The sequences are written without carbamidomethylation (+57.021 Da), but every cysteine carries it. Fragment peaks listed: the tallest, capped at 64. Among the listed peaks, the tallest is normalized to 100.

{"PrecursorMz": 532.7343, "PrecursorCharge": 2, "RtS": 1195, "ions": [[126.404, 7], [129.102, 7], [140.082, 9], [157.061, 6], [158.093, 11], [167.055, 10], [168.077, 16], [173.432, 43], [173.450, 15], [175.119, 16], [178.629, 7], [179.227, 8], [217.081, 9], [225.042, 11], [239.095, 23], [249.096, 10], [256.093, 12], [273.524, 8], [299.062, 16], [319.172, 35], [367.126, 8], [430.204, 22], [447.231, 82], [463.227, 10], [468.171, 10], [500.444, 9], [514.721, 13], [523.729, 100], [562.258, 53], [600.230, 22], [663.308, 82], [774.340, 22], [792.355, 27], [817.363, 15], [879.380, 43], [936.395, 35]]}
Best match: QGSETDQGSR [very strong, 99%]
Modified residues: none | Precursor error: +1.0 ppm | From protein: CDK5 regulatory subunit-associated protein 2 (Cdk5rap2, Q8K389) | Protein positions: 1433-1442
Matched peaks:
  158.093 a2
  168.077 b2-18
  175.119 y1
  217.081 int(SE)
  256.093 b3-17
  319.172 y3
  430.204 y4-17
  447.231 y4
  523.729 parent-18(2+)
  562.258 y5
  600.230 b6-18
  663.308 y6
  774.340 y7-18
  792.355 y7
  879.380 y8
  936.395 y9

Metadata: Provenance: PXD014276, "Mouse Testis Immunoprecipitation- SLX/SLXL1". Sample source (organism): Mus musculus. Experimental condition: material: testis lysate; treatment: SLX/SLXL1 antibody immunoprecipitation. Proteins were subjected to digestion with trypsin. The fragmentation method was HCD.